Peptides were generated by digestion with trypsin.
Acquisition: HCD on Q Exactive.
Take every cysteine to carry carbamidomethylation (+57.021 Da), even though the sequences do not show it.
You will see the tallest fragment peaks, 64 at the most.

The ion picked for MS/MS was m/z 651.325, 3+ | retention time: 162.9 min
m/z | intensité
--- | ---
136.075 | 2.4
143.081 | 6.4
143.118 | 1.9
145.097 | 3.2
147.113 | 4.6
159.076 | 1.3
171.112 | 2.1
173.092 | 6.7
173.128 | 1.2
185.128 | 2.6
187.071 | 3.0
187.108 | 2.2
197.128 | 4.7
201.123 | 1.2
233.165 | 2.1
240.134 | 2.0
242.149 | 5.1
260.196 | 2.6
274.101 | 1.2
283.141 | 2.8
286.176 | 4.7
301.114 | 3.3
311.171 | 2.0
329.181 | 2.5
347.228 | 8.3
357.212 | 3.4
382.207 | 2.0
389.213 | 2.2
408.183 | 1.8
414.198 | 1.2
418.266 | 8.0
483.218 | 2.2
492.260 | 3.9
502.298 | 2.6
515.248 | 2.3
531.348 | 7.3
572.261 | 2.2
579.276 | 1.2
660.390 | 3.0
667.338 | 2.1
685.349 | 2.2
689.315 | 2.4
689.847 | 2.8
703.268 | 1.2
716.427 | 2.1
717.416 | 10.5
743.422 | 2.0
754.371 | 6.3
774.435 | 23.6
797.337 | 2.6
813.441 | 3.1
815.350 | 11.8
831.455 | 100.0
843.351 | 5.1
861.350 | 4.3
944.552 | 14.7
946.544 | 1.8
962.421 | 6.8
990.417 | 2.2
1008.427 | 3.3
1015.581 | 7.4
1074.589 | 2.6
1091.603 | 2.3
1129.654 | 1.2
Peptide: none found